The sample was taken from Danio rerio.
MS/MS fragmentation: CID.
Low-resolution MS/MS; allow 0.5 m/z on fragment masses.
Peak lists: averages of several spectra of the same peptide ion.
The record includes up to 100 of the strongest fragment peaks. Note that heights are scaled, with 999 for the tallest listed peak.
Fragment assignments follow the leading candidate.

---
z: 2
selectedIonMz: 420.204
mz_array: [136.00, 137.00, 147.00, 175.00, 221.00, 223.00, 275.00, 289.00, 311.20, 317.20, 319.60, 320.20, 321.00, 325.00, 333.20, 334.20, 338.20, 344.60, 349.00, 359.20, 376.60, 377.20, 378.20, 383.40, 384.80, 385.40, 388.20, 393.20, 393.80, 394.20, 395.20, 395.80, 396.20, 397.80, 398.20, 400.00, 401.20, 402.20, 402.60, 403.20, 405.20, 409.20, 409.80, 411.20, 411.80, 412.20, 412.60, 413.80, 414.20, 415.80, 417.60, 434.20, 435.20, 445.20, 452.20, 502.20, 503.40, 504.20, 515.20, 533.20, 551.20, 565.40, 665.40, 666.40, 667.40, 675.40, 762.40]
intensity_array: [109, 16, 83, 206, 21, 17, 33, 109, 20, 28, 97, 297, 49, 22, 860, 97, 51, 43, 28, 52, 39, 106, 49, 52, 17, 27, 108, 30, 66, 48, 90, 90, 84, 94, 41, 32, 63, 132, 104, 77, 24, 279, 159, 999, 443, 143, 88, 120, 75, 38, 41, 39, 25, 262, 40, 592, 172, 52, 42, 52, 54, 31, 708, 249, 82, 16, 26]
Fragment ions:
289.00 y2 +NR
388.20 y3 +V
445.20 y4 +G
502.20 y5 +G
665.40 y6 +Y
333.20 y6 2+
338.20 b3 +SSY
395.20 b4 +G
452.20 b5 +G
551.20 b6 +V
320.20 b3-H2O
434.20 b5-H2O
533.20 b6-H2O
147.00 a2
175.00 b2 or y1
411.20 p-H2O 2+
136.00 imm(Y)
503.40 y5 isotope
666.40 y6 isotope
Plausible peptides:
- SSYGGVNR, 0.99
Backbone bonds with an ion: 5 of 7 | Source protein: Keratin, type II cytoskeletal 8 (krt8, Q6NWF6) | Protein's organism: Danio rerio | Residues whose order the peaks leave open: N7-R8